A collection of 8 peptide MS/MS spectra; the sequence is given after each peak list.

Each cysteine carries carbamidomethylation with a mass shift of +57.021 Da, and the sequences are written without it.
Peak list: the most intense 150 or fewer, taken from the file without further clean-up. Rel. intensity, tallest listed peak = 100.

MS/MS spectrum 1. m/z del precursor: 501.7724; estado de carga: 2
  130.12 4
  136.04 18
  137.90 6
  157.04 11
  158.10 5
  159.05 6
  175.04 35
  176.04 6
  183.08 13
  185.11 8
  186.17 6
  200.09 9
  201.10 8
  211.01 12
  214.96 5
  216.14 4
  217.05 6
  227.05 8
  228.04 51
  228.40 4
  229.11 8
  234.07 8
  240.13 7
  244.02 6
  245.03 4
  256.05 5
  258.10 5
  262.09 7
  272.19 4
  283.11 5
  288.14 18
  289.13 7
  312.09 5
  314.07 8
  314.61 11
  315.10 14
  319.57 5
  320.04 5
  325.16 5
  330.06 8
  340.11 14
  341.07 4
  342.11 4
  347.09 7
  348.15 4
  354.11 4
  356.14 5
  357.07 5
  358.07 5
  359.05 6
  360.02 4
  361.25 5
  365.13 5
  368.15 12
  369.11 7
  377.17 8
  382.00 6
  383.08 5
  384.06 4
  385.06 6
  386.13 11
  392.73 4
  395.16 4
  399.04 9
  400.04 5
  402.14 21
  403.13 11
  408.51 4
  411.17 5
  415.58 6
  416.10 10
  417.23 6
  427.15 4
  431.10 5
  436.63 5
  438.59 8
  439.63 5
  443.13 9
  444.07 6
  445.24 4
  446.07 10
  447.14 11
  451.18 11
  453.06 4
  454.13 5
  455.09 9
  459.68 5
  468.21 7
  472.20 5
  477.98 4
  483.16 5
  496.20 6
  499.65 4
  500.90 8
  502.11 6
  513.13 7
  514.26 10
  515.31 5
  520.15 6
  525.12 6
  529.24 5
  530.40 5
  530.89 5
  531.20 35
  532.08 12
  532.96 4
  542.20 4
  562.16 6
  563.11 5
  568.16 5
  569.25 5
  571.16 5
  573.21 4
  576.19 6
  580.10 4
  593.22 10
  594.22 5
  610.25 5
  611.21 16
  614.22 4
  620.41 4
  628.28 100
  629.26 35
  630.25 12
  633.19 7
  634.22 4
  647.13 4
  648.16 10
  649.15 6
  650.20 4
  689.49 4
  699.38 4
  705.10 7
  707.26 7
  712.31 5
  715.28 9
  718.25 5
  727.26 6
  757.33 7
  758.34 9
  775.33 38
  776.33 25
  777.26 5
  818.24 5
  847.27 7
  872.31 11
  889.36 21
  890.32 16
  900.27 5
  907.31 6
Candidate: INFPELNR
Confidence in the match: very high, 99%
Other possibilities: n/a
Assigned peaks: y1-H2O 157.04, y1 175.04, a2 200.09, b2-NH3 211.01, b2 228.04, y5++ 314.61, a3 347.09, y3 402.14, b4-H2O 454.13, b4-NH3 455.09, b4 472.20, y4 531.20, y4 iso1 532.08, y5-H2O 610.25, y5-NH3 611.21, y5 628.28, y5 iso1 629.26, y6-H2O 757.33, y6-NH3 758.34, y6 775.33, y7-NH3 872.31, y7 889.36

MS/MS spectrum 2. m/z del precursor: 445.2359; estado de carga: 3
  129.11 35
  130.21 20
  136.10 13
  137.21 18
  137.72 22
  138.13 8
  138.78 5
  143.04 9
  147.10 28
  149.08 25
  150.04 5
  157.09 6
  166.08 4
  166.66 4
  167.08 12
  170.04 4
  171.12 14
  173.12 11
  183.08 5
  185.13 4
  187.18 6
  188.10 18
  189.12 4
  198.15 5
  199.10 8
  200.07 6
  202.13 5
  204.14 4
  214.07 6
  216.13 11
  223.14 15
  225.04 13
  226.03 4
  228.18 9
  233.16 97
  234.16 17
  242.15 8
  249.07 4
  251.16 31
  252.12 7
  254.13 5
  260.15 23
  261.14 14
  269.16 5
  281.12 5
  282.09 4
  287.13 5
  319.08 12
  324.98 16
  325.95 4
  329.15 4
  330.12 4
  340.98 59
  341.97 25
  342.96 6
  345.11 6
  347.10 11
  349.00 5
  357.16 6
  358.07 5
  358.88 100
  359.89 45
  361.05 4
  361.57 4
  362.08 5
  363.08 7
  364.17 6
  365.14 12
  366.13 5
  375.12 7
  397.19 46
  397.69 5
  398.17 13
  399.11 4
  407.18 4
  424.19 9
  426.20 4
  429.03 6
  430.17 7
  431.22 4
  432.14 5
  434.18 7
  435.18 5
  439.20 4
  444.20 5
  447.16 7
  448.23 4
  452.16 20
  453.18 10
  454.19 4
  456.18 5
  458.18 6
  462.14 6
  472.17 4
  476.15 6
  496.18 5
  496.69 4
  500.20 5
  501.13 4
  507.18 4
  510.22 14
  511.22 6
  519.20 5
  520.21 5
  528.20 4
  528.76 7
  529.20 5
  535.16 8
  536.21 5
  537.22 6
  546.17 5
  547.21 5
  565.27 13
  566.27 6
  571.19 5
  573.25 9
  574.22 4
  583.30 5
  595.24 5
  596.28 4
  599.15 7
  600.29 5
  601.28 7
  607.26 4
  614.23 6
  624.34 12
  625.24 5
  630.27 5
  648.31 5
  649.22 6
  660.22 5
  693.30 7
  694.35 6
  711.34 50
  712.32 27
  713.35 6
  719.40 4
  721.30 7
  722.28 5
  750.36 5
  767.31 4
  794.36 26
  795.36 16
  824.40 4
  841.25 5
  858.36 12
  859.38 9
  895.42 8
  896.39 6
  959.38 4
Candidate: FINTM(ox)SNIHLK
Confidence in the match: very high, 99%
Other possibilities: n/a
Assigned peaks: y1-H2O 129.11, y1 147.10, y3++ 199.10, a2 233.16, y2 260.15, y9+++ 358.88, b3 375.12, y3 397.19, b4 476.15, y4 510.22, y4 iso1 511.22, y5 624.34, y5 iso1 625.24, y6 711.34, y6 iso1 712.32, b7 824.40, y7 858.36, y8 959.38

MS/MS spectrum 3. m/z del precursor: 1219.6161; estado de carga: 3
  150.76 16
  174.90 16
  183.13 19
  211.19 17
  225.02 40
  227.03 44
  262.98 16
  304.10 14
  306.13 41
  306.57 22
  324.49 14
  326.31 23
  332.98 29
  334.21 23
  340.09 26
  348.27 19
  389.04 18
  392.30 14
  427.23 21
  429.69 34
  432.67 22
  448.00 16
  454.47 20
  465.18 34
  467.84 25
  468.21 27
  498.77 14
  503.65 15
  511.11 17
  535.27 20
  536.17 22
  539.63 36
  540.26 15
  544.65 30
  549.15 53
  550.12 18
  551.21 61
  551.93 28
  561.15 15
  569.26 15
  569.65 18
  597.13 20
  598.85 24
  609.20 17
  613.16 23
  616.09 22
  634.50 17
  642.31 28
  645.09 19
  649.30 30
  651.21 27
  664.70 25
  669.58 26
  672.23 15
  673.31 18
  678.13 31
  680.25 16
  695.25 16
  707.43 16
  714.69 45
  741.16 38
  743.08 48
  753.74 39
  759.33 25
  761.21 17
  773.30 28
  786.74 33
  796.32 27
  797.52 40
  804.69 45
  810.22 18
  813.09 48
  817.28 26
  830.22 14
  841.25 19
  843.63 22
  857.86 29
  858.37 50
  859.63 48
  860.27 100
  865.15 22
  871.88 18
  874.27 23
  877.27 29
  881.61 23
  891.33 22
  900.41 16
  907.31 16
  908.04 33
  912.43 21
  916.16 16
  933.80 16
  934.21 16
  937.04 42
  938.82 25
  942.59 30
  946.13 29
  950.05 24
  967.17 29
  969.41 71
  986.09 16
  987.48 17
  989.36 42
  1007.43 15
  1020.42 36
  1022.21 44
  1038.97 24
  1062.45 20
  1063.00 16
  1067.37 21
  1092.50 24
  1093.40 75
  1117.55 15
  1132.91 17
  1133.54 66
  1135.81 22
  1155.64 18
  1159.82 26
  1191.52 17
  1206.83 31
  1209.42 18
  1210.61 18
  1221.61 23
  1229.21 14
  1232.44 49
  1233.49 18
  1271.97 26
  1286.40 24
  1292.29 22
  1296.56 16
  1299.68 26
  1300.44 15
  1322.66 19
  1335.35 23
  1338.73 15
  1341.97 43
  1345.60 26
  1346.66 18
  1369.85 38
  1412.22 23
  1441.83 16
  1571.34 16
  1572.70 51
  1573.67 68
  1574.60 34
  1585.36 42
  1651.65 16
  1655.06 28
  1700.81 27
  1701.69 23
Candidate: SM(ox)AKDPIVFAM(ox)ANPIPEIQPELVAEEVAVMATGR
Confidence in the match: high, 90%
Other possibilities: n/a
Assigned peaks: y1 174.90, b3 306.13, y3 332.98, b8++ 429.69, y5 535.27, b5 549.15, b5 iso1 550.12, b7 759.33, y8 804.69, b8 858.37, b9-H2O 987.48, y19++ 1020.42, y10 1062.45, y11 1133.54, y12 1232.44, y12 iso1 1233.49, y13 1345.60, y13 iso1 1346.66

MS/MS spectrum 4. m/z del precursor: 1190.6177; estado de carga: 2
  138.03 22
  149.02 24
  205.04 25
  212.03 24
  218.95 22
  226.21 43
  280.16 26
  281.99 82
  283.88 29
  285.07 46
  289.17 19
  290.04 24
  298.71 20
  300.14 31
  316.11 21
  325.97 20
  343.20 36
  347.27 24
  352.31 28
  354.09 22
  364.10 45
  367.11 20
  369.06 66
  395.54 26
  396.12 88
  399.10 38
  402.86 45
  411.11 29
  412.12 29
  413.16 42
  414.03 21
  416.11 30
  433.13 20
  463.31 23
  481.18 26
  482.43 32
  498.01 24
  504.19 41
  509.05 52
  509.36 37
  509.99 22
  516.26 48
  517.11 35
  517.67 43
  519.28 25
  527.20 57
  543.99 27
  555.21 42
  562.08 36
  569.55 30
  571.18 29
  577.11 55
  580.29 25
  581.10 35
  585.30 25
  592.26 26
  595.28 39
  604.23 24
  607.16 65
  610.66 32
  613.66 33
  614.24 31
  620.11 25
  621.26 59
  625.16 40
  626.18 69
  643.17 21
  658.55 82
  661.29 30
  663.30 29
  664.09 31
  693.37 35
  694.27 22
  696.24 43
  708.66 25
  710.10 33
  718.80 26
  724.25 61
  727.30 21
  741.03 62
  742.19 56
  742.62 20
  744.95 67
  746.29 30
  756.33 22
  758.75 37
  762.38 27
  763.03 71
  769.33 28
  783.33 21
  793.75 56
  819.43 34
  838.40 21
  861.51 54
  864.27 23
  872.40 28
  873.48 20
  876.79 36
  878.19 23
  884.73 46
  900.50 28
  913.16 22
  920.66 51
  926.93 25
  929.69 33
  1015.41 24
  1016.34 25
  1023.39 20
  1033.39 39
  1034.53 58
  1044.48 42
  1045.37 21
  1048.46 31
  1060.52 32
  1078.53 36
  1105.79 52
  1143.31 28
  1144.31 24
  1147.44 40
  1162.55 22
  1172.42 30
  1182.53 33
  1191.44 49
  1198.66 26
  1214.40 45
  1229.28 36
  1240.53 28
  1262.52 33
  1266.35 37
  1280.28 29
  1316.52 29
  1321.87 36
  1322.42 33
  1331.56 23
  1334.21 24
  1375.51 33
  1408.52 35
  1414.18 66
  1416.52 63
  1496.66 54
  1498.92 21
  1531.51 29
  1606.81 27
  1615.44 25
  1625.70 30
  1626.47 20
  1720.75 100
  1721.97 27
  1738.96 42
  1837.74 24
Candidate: QNTSLVIQYANDIGSLFLNNR
Confidence in the match: high, 90%
Other possibilities: n/a
Assigned peaks: y2 289.17, a3 316.11, b4-H2O 413.16, y4 516.26, b5-NH3 527.20, b6 643.17, y5 663.30, b7 756.33, y8 920.66, y9 1033.39, y11 1262.52, y13 1496.66, y14-H2O 1606.81

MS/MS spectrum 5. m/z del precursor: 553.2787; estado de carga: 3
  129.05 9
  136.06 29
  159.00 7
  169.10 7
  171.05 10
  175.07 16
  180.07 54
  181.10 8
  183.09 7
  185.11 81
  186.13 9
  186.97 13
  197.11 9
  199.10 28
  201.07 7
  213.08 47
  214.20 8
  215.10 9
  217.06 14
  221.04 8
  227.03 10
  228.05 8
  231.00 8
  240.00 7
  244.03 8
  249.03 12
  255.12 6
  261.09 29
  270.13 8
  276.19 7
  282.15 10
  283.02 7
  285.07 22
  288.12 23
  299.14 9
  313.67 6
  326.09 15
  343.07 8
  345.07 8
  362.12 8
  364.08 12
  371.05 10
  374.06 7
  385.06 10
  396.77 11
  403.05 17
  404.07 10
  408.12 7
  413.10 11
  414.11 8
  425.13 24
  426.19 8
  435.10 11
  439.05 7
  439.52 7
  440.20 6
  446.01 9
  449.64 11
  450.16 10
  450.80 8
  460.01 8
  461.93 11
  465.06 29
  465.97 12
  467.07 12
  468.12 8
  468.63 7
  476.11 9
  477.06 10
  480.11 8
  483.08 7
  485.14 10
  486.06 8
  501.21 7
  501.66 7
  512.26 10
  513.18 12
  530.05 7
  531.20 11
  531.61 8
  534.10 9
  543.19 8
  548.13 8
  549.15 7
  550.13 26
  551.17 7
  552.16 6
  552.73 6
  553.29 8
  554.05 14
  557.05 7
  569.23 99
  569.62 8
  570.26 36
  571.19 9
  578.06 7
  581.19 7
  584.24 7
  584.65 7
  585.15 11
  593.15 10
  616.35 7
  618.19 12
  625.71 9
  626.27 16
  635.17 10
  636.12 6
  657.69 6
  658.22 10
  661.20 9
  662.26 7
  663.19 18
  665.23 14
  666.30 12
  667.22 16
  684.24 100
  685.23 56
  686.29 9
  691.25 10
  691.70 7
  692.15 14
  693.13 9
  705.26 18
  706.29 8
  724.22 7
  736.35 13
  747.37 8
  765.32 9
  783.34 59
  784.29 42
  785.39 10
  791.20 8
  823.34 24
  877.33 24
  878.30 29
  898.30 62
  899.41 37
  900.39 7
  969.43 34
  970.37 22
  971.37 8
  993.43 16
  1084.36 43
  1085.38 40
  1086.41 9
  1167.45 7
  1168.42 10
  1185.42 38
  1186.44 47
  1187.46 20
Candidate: VIIM(ox)TDADVDGSHIR
Confidence in the match: very high, 99%
Other possibilities: n/a
Assigned peaks: y1 175.07, a2 185.11, b2 213.08, y2-H2O 270.13, y2 288.12, b3 326.09, y3-NH3 408.12, y3 425.13, y3 iso1 426.19, y8++ 449.64, y9++ 485.14, y4 512.26, y10++ 543.19, y5 569.23, y11++ 593.15, y6-NH3 or y12++ 667.22, y6 684.24, y6 iso1 685.23, y7 783.34, y8 898.30, y8 iso1 899.41, y9 969.43, y9 iso1 970.37, y10 1084.36, y11-H2O 1167.45, y11 1185.42

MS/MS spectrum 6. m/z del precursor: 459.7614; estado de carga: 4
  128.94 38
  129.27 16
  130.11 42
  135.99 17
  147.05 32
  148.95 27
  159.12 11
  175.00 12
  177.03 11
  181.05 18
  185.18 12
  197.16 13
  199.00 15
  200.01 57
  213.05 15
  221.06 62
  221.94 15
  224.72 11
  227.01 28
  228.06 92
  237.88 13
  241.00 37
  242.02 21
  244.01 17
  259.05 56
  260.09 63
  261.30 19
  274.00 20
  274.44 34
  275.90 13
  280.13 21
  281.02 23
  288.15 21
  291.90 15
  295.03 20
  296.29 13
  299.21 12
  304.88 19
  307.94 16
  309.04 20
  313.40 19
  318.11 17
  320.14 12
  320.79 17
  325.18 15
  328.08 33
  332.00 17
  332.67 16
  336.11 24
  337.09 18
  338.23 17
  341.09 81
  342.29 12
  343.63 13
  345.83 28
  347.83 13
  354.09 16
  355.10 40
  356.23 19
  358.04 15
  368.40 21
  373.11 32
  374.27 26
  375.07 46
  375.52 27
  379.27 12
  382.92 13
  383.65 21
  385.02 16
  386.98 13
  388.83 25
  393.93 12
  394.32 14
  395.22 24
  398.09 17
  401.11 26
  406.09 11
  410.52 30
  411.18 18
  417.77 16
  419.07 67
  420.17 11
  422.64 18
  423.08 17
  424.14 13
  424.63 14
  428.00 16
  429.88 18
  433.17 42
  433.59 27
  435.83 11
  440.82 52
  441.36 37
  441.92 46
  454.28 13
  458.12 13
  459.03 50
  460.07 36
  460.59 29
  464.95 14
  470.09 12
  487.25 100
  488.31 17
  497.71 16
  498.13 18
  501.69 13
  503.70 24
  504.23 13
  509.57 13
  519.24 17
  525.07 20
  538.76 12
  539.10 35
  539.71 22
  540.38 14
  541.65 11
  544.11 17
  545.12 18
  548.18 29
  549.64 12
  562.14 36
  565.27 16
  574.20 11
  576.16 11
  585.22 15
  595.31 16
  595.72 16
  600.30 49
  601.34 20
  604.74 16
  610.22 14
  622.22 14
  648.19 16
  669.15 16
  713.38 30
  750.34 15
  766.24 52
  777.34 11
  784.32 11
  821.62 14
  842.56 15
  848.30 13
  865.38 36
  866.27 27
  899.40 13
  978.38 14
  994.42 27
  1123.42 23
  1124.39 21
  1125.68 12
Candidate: KVHESQGVEELINLIK
Confidence in the match: very high, 99%
Other possibilities: n/a
Assigned peaks: y1-H2O 128.94, y1 147.05, a2 200.01, b2 228.06, y2 260.09, b6++ or y3-H2O 355.10, y3 373.11, b8++ 433.17, y4 487.25, y4 iso1 488.31, b9++ 497.71, b10++ 562.14, y5 600.30, y5 iso1 601.34, y6 713.38, b7 766.24, b8 865.38, b9 994.42, b10 1123.42

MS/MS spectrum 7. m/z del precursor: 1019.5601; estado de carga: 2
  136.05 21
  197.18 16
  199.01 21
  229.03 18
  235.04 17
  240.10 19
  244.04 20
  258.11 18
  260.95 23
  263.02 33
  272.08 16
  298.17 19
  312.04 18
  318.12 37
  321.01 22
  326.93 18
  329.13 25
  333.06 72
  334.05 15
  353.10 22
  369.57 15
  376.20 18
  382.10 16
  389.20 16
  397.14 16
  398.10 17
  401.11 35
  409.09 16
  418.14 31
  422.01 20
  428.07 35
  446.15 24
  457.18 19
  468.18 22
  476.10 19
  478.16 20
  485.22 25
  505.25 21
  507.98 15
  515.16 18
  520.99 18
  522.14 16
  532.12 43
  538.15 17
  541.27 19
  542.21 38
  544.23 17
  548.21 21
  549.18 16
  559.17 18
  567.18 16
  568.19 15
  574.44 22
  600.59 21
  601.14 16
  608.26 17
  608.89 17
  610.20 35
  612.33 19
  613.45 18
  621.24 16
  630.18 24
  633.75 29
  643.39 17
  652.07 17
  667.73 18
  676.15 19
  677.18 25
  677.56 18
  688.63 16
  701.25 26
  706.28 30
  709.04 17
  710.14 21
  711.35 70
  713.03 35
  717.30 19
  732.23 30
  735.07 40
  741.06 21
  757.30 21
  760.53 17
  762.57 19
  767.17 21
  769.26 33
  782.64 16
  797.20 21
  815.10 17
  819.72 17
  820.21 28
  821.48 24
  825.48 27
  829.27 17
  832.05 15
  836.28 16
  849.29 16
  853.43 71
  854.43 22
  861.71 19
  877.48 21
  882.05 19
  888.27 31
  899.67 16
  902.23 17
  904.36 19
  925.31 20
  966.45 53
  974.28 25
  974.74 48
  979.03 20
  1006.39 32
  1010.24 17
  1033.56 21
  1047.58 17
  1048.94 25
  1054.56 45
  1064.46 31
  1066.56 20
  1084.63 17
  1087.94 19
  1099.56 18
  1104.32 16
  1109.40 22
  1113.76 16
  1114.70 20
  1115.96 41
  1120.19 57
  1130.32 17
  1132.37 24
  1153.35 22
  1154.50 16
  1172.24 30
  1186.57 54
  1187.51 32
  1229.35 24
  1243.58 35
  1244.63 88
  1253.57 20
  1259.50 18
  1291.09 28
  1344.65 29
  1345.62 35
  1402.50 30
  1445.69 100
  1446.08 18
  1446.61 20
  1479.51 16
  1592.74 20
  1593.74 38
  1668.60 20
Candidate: FQGLFTTGGYIAAPAIIAAR
Confidence in the match: very high, 99%
Other possibilities: n/a
Assigned peaks: Y immonium 136.05, y2-NH3 229.03, b3 333.06, a4 418.14, b4-H2O 428.07, b4 446.15, b6-H2O 676.15, b6-NH3 677.18, y7 711.35, y9 853.43, y9 iso1 854.43, y18++ 882.05, y10 966.45, y12 1186.57, y12 iso1 1187.51, y13 1243.58, y14 1344.65, y15 1445.69, y16 1592.74

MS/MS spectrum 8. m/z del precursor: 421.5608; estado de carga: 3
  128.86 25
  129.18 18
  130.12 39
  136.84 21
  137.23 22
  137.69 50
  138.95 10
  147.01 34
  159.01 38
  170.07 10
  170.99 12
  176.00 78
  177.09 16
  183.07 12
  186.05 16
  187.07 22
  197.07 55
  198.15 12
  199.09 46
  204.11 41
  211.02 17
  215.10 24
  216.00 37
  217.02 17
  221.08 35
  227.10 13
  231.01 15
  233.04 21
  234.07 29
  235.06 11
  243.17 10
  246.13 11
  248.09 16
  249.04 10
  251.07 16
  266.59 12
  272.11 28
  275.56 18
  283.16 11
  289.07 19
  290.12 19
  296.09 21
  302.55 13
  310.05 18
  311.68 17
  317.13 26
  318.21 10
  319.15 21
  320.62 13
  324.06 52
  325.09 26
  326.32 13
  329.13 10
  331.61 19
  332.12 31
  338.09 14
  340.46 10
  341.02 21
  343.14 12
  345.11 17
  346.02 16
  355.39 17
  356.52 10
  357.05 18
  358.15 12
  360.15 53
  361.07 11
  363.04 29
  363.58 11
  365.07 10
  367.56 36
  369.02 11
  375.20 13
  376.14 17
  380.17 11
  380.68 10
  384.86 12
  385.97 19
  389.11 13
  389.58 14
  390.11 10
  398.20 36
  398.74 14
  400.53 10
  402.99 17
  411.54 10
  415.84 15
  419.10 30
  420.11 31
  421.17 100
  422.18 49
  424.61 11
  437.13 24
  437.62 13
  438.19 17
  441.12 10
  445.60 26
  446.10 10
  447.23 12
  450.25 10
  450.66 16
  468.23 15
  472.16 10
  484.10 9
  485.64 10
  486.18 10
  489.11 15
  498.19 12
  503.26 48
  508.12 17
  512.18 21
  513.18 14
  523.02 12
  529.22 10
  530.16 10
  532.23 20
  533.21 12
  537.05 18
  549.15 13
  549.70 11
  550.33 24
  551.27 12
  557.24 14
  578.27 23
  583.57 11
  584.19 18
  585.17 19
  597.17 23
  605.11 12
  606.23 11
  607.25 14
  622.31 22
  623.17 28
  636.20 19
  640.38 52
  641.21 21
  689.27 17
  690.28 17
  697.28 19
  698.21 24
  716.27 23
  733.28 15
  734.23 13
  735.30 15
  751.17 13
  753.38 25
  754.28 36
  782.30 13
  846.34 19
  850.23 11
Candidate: FTNFIHWLGK
Confidence in the match: very high, 99%
Other possibilities: n/a
Assigned peaks: y1 147.01, W immonium 159.01, y2 204.11, a2 221.08, y3 317.13, y5++ 320.62, b3 363.04, b6++ 380.68, y4 503.26, b5 623.17, y5 640.38, y5 iso1 641.21, y6 753.38

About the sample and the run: Taxon: Trichodesmium erythraeum IMS101. Conditions of this sample: strain: IMS101. Digest: trypsin. Spectrometer: Orbitrap Fusion. Fragment masses are of low resolution, good to about 0.5 m/z.